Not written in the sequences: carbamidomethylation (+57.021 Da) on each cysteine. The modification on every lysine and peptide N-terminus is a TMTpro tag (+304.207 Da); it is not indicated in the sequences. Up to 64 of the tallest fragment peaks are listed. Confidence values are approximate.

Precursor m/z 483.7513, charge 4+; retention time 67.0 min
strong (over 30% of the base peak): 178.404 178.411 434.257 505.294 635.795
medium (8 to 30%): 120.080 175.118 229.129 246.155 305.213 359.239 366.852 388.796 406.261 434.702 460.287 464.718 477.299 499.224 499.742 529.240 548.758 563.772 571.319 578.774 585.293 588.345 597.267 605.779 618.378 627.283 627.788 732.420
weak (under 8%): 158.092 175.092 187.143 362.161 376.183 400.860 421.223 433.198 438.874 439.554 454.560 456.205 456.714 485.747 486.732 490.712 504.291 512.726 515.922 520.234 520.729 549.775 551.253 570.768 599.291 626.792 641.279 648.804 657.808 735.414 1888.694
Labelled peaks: 175.118 y1 +R, 246.155 y2 +A, 359.239 y3 +I, 460.287 y4 +T, 588.345 y5 +Q, 735.414 y6 +F, 551.253 y9(2+) +E(ca)QA, 657.808 y11(2+) +NV, 434.257 b1 +E, 505.294 b2 +A, 618.378 b3 +I, 732.420 b4 +N, 158.092 y1-NH3, 229.129 y2-NH3, 571.319 y5-NH3, 648.804 y11-H2O(2+), 406.261 a1, 477.299 a2, 120.080 imm(F), 305.213 tag ion
Candidate sequences:
  EAINVEQAFQTIAR, carrying a calcium ion in place of two protons (+37.947 Da) at an undetermined site [0.90]

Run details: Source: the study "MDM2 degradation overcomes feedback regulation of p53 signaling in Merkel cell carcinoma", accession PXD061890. The sample was obtained from Homo sapiens. The digest was prepared with trypsin. Instrument and fragmentation method: Orbitrap Fusion Lumos, HCD.